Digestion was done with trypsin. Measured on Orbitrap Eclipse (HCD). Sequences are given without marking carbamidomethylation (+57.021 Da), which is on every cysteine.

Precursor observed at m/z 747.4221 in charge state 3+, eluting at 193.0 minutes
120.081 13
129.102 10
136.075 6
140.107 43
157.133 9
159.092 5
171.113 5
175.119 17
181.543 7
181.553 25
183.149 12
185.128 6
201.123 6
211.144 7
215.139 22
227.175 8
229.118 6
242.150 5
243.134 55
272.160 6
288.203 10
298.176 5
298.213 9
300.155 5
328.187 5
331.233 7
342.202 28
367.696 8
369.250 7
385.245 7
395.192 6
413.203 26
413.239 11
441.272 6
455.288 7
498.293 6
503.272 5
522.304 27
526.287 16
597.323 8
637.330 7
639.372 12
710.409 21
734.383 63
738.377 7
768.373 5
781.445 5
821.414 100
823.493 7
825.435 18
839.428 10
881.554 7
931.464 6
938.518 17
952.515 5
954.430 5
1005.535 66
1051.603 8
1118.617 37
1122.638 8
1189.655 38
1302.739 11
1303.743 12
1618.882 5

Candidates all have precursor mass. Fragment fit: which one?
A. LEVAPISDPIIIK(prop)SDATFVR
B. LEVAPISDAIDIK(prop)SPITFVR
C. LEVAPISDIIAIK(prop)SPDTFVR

(C)
b and y ions with a match: 7 for A, 7 for B and 19 for C.

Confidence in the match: highly likely
Assigned peaks: 175.119 y(1) | 522.304 y(4) | 637.330 y(5) | 734.383 y(6) | 367.696 y(6)^2 | 821.414 y(7) | 1005.535 y(8) | 503.272 y(8)^2 | 1118.617 y(9) | 1189.655 y(10) | 1302.739 y(11) | 243.134 b(2) | 342.202 b(3) | 413.239 b(4) | 710.409 b(7) | 825.435 b(8) | 938.518 b(9) | 1051.603 b(10) | 1122.638 b(11) | 215.139 a(2) | 385.245 a(4) | 157.133 IA-28 internal | 171.113 VA internal | 183.149 PI-28 internal | 185.128 IA internal | 201.123 IS internal | 211.144 PI internal | 227.175 II internal | 229.118 EV internal | 272.160 K(prop)S internal | 298.176 PIS internal | 298.213 IK(prop) internal | 300.155 EVA internal | 369.250 AIK(prop) internal | 413.203 PISD internal | 526.287 PISDI internal | 639.372 PISDII internal | 120.081 imm F | 1303.743 y(11)+i